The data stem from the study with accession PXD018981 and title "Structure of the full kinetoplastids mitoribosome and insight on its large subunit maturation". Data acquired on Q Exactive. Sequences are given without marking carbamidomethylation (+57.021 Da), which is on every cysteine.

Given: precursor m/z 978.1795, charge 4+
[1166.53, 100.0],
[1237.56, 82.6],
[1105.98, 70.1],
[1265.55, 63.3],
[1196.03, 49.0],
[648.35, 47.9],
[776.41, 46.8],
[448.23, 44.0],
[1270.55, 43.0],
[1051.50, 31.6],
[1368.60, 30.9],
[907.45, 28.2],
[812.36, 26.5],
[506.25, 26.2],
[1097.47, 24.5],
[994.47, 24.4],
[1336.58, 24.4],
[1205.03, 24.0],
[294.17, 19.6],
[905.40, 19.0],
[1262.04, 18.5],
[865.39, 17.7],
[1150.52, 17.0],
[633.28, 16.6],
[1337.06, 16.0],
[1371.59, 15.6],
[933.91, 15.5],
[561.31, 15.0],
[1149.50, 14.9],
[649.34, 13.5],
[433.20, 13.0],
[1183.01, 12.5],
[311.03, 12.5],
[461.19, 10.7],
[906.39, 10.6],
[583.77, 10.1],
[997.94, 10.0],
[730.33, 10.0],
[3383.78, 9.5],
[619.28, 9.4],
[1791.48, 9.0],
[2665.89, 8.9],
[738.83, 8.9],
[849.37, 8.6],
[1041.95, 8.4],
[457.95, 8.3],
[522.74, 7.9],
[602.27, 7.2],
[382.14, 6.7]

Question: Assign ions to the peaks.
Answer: b2 (294.17), b8++ (433.20), y3 (448.23), b4 (506.25), y4 (561.31), PNFWG internal (602.27), b12++ (633.28), y5 (648.35), y5 13C (649.34), PNFWGQ internal (730.33), b14++ (738.83), y6 (776.41), b15++ (812.36), b8 (865.39), b16++ (905.40), y16-NH3++ (906.39), y7 (907.45), b17++ (933.91), y8 (994.47), b18++ (997.94), y19-H2O++ (1041.95), y9 (1051.50), b20-NH3++ (1097.47), b20++ (1105.98), b11 (1150.52), b22-H2O++ (1196.03), b22++ (1205.03), a12 (1237.56), b23-NH3++ (1262.04), b12 (1265.55), b23++ (1270.55), y24-H2O++ (1371.59)

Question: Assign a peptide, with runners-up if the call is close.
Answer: HRPDGSTNIGDDPNFWGQSEPTMM(ox)ATGSMQSLWSR (very likely, 95%); else HRPDGSTNIGDDPNFWGQSEPTM(ox)MATGSMQSLWSR (long shot, 5%)
The peaks do not settle the modification site.

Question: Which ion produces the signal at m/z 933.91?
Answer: m/z: 933.91 | Ion: b17++ | Description: the first 17 residues (HRPDGSTNIGDDPNFWG), charge 2+

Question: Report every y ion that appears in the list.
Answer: y3, y4, y5, y6, y7, y8 and y9.

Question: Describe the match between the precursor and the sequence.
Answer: The error is -1.3 ppm, given a calculated m/z of 978.1808.

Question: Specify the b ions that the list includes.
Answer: b2, b4, b8, b11, b12, b14, b15, b16, b17, b18, b20, b22 and b23.